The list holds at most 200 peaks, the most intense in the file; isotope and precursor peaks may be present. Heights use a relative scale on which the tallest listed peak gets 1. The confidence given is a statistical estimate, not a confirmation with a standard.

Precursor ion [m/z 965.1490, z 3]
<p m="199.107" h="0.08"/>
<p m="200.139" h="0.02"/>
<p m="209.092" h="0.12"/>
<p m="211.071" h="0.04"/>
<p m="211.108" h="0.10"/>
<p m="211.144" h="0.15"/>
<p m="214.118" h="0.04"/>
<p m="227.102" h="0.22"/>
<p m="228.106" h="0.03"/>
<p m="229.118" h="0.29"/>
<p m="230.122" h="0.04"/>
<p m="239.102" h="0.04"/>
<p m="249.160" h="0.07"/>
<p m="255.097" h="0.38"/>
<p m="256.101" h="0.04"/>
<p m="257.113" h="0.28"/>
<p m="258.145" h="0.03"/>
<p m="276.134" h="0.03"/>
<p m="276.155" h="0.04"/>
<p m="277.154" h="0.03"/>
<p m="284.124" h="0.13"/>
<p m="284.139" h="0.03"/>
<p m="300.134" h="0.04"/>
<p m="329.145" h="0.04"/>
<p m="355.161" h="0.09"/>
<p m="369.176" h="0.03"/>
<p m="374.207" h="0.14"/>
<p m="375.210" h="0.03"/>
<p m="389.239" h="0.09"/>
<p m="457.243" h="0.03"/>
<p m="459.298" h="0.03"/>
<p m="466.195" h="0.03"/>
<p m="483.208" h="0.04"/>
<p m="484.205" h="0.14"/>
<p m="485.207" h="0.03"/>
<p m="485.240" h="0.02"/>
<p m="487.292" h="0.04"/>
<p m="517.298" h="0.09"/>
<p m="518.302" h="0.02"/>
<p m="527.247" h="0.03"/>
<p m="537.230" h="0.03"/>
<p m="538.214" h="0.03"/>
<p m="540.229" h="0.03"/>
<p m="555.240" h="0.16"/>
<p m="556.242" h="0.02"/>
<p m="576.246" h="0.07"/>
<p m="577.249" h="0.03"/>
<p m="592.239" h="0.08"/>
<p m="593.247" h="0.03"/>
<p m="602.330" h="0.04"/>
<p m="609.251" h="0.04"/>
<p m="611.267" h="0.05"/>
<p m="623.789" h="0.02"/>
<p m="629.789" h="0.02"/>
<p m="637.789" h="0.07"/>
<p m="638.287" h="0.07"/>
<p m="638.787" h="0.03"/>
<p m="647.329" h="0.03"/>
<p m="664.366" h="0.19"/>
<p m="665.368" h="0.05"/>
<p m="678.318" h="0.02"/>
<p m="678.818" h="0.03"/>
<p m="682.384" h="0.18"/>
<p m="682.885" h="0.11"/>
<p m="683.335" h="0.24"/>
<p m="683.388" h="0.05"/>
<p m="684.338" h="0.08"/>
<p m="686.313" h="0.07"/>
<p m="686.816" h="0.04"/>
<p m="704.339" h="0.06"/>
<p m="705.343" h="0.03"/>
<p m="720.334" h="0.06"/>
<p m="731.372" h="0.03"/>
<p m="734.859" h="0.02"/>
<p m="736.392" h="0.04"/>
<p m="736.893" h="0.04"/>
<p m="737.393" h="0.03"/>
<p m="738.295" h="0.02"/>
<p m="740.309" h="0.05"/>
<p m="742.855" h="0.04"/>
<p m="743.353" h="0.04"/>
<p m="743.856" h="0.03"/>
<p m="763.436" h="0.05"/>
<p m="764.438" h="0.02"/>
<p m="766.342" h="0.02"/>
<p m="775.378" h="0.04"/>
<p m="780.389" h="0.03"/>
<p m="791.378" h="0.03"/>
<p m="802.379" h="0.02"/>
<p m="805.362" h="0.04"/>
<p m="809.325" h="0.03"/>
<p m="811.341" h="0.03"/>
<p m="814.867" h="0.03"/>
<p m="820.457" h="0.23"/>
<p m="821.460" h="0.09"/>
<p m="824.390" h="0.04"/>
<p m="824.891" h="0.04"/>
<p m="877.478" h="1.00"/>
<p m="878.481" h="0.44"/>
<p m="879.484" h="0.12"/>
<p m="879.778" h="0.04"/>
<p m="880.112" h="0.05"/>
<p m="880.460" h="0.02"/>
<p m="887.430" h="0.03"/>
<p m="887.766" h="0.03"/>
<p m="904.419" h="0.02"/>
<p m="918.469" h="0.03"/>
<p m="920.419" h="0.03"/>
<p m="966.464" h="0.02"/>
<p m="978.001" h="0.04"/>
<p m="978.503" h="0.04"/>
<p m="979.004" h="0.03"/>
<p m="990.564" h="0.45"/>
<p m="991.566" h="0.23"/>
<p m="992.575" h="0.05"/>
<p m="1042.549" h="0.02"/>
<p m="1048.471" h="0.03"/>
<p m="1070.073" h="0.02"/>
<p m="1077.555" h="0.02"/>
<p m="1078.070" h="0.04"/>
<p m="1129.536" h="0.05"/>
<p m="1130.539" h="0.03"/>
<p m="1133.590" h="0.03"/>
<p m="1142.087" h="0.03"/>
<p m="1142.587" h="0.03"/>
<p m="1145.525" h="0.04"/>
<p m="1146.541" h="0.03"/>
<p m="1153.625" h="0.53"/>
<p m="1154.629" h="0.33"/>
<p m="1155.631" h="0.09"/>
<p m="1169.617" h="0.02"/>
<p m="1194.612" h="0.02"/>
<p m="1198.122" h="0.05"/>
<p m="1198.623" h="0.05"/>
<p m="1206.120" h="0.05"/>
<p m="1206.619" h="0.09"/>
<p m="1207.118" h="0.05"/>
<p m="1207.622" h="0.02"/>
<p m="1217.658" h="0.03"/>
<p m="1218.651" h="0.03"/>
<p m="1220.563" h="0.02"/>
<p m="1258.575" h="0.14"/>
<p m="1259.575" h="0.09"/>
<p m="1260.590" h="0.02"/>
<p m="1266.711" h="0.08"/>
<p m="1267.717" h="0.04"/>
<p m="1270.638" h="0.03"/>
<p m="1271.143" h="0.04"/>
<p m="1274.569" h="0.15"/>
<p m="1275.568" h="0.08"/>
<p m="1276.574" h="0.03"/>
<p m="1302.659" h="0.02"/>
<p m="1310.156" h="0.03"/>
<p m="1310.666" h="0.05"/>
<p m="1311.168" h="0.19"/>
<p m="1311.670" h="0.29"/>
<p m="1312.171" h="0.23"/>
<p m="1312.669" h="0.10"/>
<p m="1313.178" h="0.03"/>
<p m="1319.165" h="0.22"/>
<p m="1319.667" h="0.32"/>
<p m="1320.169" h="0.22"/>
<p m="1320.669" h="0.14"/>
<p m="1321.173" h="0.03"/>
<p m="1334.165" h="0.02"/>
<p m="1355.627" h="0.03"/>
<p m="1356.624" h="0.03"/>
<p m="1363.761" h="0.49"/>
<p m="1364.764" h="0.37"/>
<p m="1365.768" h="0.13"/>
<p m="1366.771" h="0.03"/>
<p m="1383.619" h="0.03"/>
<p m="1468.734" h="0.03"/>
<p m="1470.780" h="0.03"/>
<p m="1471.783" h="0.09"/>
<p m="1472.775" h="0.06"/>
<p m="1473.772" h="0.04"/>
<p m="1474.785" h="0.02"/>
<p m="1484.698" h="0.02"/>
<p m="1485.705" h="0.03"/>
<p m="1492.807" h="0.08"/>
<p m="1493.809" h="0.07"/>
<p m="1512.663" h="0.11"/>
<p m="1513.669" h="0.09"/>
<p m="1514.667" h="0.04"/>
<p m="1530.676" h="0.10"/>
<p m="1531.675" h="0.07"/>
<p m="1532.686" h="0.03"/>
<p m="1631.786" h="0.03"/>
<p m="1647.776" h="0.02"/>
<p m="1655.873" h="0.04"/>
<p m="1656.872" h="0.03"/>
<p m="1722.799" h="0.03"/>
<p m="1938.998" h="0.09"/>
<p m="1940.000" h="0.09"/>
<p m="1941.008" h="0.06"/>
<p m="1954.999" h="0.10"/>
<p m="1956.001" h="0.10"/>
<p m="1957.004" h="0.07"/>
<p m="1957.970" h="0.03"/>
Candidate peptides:
  (+42.01)-ETPEGAEAKPWYEPIYLGGVFQLEK (99%)
Calculated mass: 2892.4222 Da; Error: +1.0 ppm; Taxon: Homo sapiens; Neutral mass: 2892.425 Da
Ions assigned: 877.478 (y_8); 1153.625 (y_10); 1363.761 (y_12); 990.564 (y_9); 878.481 (y_8 13C); 255.097 (b_2-H2O); 1364.764 (y_12 13C); 1154.629 (y_10 13C); 1311.670 (y_23^2+ 13C); 991.566 (y_9 13C); 820.457 (y_7); 1312.171 (y_23^2+ 13C2); 227.102 (int PE); 1311.168 (y_23^2+); 664.366 (y_5); 682.384 (y_12^2+); 555.240 (int PEGAEA); 211.144 (int PI); 374.207 (int PIY); 484.205 (int PEGAE); 1365.768 (y_12 13C2); 284.124 (int PEG); 879.484 (y_8 13C2); 209.092 (int PE-H2O); 682.885 (y_12^2+ 13C); 1512.663 (b_13-H2O); 1312.669 (y_23^2+ 13C3); 1530.676 (b_13); 1940.000 (y_16 13C); 355.161 (int PEGA); 389.239 (y_3); 1513.669 (b_13-H2O 13C); 821.460 (y_7 13C); 1938.998 (y_16); 517.298 (y_4); 1155.631 (y_10 13C2); 199.107 (int TP); 1266.711 (y_11); 1492.807 (y_13); 576.246 (int PWYE); 1531.675 (b_13 13C); 1493.809 (y_13 13C); 249.160 (int IY-CO); 1941.008 (y_16 13C2); 683.388 (y_12^2+ 13C2); 1198.623 (y_21^2+ 13C); 992.575 (y_9 13C2); 763.436 (y_6); 665.368 (y_5 13C); 1198.122 (y_21^2+); 487.292 (int PIYL); 276.155 (y_2); 1514.667 (b_13-H2O 13C2); 329.145 (int GAEA); 1267.717 (y_11 13C); 1655.873 (y_14); 805.362 (b_14-H2O^2+); 214.118 (int GGV); 609.251 (b_6-H2O); 256.101 (b_2-H2O 13C); 538.214 (b_5-H2O); 1656.872 (y_14 13C); 276.134 (int FQ); 1366.771 (y_12 13C3); 485.207 (int PEGAE 13C); 277.154 (int IY); 809.325 (b_8-H2O); 284.139 (int PW); 1532.686 (b_13 13C2); 577.249 (int PWYE 13C); 375.210 (int PIY 13C); 258.145 (y_2-H2O); 1722.799 (b_15-H2O); 228.106 (int PE 13C); 1383.619 (b_12-H2O); 1302.659 (y_23-NH3^2+); 556.242 (int PEGAEA 13C); 200.139 (int AK); 738.295 (b_7-H2O); 1220.563 (b_11-H2O); 518.302 (y_4 13C); 764.438 (y_6 13C); 1169.617 (y_20^2+)

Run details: Source organism: Homo sapiens. Experimental condition: strain: A549; material: cells; treatment: TNF-alpha; extract: FLAG-TNF receptor complex pull-down, in-gel digestion; method: SILAC labelling; fraction: 8. The enzyme used for digestion was trypsin. MS2 fragmentation method: HCD.